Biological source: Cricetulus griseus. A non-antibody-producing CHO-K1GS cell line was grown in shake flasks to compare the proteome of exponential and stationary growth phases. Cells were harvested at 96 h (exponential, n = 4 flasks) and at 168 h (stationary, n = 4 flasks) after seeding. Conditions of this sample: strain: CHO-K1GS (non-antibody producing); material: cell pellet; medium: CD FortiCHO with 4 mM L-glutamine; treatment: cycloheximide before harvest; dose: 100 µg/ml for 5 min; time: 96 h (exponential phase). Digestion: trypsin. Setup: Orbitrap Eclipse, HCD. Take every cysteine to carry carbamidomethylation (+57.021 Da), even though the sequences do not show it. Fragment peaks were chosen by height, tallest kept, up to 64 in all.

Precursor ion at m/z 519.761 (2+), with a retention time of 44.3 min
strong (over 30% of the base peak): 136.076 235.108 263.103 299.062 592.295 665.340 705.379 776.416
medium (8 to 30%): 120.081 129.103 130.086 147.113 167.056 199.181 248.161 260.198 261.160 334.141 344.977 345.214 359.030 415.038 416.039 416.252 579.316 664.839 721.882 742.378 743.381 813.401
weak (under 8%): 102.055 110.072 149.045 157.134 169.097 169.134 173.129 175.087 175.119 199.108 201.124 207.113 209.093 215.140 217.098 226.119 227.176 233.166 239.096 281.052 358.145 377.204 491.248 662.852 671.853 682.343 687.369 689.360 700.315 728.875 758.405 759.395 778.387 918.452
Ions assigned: 235.108 a2+; 776.416 y7+; 263.103 b2+; 705.379 y6+; 592.295 y5+; 129.103 y1-H2O+; 334.141 b3+; 147.113 y1+; 120.081 Imm-F; 130.086 y1-NH3+; 491.248 y4+; 215.140 internal LT; 377.204 y3+; 687.369 y6-H2O+; 102.055 Imm-E; 758.405 y7-H2O+; 759.395 y7-NH3+
Suggested sequence: DFALTNTEK 99%
Modified residues: none
Calculated monoisotopic mass: 1037.5029 Da
Bonds covered: 6 of 8
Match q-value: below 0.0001
Precursor neutral mass: 1037.507 Da
Order not shown by the fragments: D1-F2, T7-E8
Looks chimeric with: VNKPMELYYAPTK (3+), giving 248.161 y2+; 345.214 y3+; 416.252 y4+; 579.316 y5+; 742.378 y6+